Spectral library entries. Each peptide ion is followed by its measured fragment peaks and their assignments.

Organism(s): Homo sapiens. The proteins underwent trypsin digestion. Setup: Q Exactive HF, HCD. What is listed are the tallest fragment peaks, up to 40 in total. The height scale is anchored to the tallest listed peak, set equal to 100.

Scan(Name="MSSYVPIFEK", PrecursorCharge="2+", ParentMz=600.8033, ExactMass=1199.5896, peaks={120.0809: (38, "immonium F"), 129.1022: (36, "y1-H2O"), 130.0652: 43, 130.0863: (20, "y1-NH3"), 132.0809: 13, 136.0758: (45, "immonium Y"), 146.0637: 25, 147.1129: (29, "y1"), 159.0918: 76, 170.0602: 20, 175.1190: 33, 178.0534: 22, 191.0851: (34, "a2"), 201.1235: 14, 202.0823: 16, 210.0256: 24, 211.1443: 14, 219.0800: (18, "b2"), 225.0983: 13, 228.1343: 15, 244.1657: 20, 258.1604: 13, 288.1013: (21, "b3-H2O"), 358.2118: (13, "int PIF"), 423.2236: (34, "y3"), 484.3244: 21, 487.2560: (16, "int PIFE"), 565.2752: 13, 566.3666: 20, 583.3930: 24, 630.2720: 29, 633.3611: (100, "y5"), 679.8038: 24, 680.3054: 25, 682.4612: 20, 729.3396: 15, 732.4278: (18, "y6"), 939.5310: 17, 982.5259: (17, "y8"), 1069.5570: (16, "y9")})
Confidence in the match: confident